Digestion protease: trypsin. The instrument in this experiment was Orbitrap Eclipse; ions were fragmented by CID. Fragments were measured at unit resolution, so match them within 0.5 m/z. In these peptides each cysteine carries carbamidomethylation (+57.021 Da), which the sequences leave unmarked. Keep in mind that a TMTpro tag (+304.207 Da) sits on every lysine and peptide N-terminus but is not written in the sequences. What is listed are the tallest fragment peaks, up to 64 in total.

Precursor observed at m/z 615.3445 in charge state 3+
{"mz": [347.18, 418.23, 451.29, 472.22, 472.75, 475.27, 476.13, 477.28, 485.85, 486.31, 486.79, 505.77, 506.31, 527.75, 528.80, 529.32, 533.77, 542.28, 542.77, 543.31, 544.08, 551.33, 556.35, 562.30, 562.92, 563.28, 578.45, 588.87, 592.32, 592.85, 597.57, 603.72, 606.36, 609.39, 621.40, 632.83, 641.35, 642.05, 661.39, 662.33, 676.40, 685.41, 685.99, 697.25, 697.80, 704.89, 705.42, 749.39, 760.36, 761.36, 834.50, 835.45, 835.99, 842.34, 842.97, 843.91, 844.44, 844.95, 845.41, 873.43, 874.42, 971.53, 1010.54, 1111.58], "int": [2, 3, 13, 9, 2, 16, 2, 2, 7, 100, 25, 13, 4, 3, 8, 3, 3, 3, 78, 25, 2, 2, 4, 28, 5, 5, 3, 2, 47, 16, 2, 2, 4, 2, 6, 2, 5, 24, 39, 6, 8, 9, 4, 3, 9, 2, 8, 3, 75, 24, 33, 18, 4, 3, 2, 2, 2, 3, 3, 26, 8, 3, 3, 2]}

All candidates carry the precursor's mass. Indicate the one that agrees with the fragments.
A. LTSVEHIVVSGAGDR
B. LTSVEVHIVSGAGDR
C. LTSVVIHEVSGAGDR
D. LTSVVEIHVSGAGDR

A: LTSVEHIVVSGAGDR.

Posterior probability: 99%
Assignments:
b6(2+): 486.31
b7(2+): 542.77
y8: 760.36
b8(2+): 592.32
y7: 661.39
b5: 834.50
y6: 562.30
y9: 873.43
b9(2+): 642.05
y8 M+1: 761.36
y5: 475.27
y10(2+): 505.77
b10(2+): 685.41
y9 M+1: 874.42
y7 M+1: 662.33
b3: 606.36
b6: 971.53
a3: 578.45
y10: 1010.54
y3: 347.18
y5 M+1: 476.13